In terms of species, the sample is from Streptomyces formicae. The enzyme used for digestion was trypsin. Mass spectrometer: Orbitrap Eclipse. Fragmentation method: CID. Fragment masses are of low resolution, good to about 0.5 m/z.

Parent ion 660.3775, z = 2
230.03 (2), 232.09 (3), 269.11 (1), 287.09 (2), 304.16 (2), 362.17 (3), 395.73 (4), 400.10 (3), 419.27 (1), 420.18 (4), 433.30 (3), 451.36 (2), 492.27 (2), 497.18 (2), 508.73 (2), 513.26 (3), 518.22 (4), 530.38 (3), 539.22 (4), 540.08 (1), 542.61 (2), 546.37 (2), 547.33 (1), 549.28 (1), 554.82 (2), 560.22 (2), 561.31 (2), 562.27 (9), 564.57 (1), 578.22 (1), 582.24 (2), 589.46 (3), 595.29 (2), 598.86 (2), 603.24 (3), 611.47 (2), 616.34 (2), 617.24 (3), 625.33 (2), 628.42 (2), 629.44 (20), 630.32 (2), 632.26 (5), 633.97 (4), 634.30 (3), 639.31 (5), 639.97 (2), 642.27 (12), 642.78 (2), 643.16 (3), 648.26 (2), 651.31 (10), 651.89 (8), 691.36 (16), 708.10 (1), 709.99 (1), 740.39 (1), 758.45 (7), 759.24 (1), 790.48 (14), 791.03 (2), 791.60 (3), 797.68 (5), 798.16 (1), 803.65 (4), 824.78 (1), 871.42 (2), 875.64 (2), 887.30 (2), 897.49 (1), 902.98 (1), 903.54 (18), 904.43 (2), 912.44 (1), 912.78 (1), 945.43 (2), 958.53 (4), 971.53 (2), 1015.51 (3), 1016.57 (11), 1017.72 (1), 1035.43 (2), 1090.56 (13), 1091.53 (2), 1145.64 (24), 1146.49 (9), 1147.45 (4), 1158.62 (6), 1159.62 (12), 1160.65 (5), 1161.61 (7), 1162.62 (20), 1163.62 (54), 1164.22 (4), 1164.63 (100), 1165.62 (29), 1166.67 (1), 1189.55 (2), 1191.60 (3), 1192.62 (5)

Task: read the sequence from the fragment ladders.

The precursor m/z of 660.3775 at charge 2+ translates to a neutral mass of 1318.740 Da.

y ladder (C-terminus first), start = water + proton (19.018):
y? 530.38: +511.36 = an unassigned stretch
y? 629.44: +99.06 = V
y? 758.45: +129.01 = E
y? 958.53: +200.08 = a gap that could be A + E, or L/I + S, or T + V
The gap from the last y ion to the whole peptide (MH+) is 361.22, which corresponds to G with the terminal +304.21

The b series goes from the N-terminus, and its starting value is a proton (1.007):
b1 362.17: +361.16 = G with the terminal +304.21
b2 433.30: +71.13 = A
b3 562.27: +128.97 = E
b4 691.36: +129.09 = E
b5 790.48: +99.12 = V
b6 903.54: +113.06 = L/I
b7 1016.57: +113.03 = L/I
b8 1145.64: +129.07 = E
Delta (MH+ - H2O - last b): 156.10 = R

Calculated mass 1318.742 Da; matched peptide [TMTpro]-GAEEVLIER. The steps do not tell L from I, so the letters chosen there are not shown by the ladders.

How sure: 99%
Fragment ions: 1145.64 b8 | 629.44 y5 | 903.54 b6 | 691.36 b4 | 790.48 b5 | 1016.57 b7 | 651.31 prec-H2O++ | 562.27 b3 | 1146.49 b8 iso1 | 758.45 y6 | 958.53 y8 | 433.30 b2 | 513.26 y4-NH3 | 362.17 b1 | 530.38 y4 | 630.32 y5 iso1 | 611.47 y5-H2O | 904.43 b6 iso1 | 1017.72 b7 iso1